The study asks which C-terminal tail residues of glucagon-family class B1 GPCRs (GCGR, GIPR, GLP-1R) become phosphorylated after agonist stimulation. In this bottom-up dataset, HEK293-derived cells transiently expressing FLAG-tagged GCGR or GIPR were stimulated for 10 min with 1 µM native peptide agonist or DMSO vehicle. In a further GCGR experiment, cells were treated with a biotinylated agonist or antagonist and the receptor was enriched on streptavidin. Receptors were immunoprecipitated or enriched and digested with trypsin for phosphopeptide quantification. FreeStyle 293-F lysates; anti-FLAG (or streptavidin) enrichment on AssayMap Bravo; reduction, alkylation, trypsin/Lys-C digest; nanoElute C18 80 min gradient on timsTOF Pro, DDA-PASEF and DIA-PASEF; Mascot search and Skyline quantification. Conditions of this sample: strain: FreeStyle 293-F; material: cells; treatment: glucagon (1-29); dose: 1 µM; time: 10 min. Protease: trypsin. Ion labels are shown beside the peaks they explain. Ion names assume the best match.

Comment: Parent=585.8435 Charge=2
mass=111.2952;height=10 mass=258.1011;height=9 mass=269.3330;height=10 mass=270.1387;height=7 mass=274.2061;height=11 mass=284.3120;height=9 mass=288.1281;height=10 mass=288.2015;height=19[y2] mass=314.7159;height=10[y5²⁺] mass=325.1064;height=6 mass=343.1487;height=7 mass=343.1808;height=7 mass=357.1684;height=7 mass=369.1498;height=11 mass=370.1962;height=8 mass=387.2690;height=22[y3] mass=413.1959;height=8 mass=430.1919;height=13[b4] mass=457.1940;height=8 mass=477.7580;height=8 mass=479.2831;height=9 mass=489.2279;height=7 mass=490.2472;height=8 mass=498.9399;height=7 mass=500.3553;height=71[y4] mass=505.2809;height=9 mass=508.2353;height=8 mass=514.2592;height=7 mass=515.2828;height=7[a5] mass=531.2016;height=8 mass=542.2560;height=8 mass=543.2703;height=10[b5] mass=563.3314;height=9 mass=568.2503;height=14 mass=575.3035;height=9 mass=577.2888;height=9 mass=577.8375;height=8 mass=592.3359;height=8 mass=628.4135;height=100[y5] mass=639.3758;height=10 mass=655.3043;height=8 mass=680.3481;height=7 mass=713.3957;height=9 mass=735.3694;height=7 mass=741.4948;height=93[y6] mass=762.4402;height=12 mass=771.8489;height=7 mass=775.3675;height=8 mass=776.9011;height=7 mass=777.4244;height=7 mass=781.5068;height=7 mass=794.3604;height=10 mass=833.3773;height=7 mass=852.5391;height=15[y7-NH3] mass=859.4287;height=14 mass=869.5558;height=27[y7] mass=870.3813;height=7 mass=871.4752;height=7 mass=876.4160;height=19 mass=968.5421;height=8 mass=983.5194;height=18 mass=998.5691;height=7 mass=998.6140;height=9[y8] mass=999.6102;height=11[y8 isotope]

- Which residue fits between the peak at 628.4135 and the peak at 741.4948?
  The two peaks differ by 113.0813; this matches leucine or isoleucine (L/I), residue mass 113.0841.

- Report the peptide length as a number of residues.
  10 residues long.

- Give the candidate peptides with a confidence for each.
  {"ATEQLQIVLR": "confident"}

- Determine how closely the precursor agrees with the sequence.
  Theoretical m/z = 585.8457, thus error = -3.7 ppm.